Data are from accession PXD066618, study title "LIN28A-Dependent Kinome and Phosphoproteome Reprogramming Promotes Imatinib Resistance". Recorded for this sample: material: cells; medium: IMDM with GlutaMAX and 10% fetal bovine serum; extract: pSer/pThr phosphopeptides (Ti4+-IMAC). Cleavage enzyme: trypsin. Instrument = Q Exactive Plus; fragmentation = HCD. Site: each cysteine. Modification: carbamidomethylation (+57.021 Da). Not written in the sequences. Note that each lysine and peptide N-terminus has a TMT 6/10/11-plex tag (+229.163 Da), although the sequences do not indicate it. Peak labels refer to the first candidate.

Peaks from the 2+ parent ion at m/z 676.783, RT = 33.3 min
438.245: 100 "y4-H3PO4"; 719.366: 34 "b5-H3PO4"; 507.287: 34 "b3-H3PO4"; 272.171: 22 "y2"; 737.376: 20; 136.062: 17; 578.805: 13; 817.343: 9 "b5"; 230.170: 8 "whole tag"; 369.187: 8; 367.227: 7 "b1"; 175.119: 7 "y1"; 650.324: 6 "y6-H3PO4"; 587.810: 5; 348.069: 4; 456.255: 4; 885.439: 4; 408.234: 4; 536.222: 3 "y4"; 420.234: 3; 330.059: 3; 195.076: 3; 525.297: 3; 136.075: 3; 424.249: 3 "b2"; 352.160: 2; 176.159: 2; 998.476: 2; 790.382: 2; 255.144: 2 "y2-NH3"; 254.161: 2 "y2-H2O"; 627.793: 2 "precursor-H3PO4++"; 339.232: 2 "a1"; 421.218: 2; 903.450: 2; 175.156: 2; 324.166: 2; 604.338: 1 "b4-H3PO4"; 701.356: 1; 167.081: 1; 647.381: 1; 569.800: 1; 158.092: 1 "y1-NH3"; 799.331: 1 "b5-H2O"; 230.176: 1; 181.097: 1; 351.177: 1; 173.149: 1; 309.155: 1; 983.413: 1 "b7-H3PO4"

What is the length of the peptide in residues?
Residues: 9.

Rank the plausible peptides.
HGT[Phospho]PDPS[Phospho]PR, 99%

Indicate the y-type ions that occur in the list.
y1, y2 and y4.